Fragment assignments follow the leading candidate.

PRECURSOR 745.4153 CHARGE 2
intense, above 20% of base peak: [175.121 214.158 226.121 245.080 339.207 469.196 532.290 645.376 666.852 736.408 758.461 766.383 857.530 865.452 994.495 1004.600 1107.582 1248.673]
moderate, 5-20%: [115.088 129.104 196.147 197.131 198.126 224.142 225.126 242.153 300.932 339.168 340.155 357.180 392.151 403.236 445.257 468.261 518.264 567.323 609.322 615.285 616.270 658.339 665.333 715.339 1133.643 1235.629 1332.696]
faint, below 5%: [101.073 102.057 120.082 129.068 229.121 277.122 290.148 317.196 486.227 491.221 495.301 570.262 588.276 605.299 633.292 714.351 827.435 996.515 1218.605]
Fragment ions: y1 175.12, y3 317.20, y4 445.26, y5 532.29, y6 645.38, y7 758.46, y8 857.53, y9 1004.60, y10 1133.64, y10(2+) 567.32, y11 1248.67, b2 242.15, b3 357.18, b4 486.23, b5 633.29, b2-H2O 224.14, b2-NH3 225.13, b3-H2O 339.17, b3-NH3 340.16, b4-NH3 469.20, b5-H2O 615.29, b5-NH3 616.27, b6-H2O 714.35, b6-NH3 715.34, b7-H2O 827.44, a1 101.07, a2 214.16, a5 605.30, precursor-H2O(2+) 736.41, int. LD 229.12, int. DE 245.08, int. EF 277.12, int. DEF 392.15, int. DEFV 491.22, imm E 102.06, imm F 120.08
Best candidate: QLDEFVLISQAAR, 0.99
Modifications: none
Molecular formula: C66H108N18O21
Precursor mass error: +15.0 ppm
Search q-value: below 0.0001
Further peaks fit a co-eluting peptide: GVPQIEVTFDIDR [z=2] - y2 290.15, y3 403.24, b5 495.30, y4 518.26, y5 665.33, y6 766.38, y7 865.45, y8 994.50, y9 1107.58, y11 1332.70

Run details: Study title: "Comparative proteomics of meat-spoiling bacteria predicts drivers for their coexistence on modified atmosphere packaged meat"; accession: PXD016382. The protease here was trypsin. Instrument: Q Exactive HF-X; fragmentation: HCD.